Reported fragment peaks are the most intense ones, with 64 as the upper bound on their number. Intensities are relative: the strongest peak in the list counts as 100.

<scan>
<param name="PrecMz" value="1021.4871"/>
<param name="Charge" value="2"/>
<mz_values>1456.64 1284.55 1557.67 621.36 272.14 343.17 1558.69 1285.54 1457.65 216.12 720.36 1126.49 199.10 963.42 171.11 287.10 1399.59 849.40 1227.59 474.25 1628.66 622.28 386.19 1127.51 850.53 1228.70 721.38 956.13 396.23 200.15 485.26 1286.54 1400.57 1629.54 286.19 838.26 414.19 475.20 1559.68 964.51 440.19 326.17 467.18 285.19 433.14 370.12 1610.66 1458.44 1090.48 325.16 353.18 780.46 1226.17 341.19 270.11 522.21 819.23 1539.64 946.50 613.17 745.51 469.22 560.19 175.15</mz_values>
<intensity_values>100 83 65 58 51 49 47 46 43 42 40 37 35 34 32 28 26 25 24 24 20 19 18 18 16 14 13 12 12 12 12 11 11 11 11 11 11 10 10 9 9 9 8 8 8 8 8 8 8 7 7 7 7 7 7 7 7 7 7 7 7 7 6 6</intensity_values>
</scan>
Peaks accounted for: a2 171.11; y1 175.15; b2 199.10; y2 272.14; b3 286.19; y3-H2O 325.16; y3-NH3 326.17; y3 343.17; a4 386.19; b4-H2O 396.23; b4 414.19; b5-H2O 467.18; y4 474.25; y4 13C 475.20; b5 485.26; y5 621.36; y5 13C 622.28; y6 720.36; y6 13C 721.38; y7 849.40; y7 13C 850.53; y8-NH3 946.50; y8 963.42; y8 13C 964.51; y9 1126.49; y9 13C 1127.51; y10 1227.59; y10 13C 1228.70; y11 1284.55; y11 13C 1285.54; y12 1399.59; y12 13C 1400.57; y13 1456.64; y13 13C 1457.65; y14-H2O 1539.64; y14 1557.67; y14 13C 1558.69; y15-H2O 1610.66; y15 1628.66; y15 13C 1629.54
Possible identities:
1. VVSQATGDGTYNEVFMAPR: 99%
PTMs: none
Elemental formula: C88H136N24O30S
Calculated monoisotopic mass: 2040.9575 Da
Precursor mass error: +1.1 ppm
Matched intensity: 81%
Protein match: Nitrogenase protein alpha chain (nifD, O84929)
Location: 251-269
Species: Trichodesmium erythraeum
Order not shown by the fragments: none

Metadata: The origin of the sample is Trichodesmium erythraeum IMS101. Sample conditions: strain: IMS101. Digestion protease: trypsin. Mass spectrometer: Orbitrap Fusion. The fragment scans are low resolution (about ±0.5 m/z).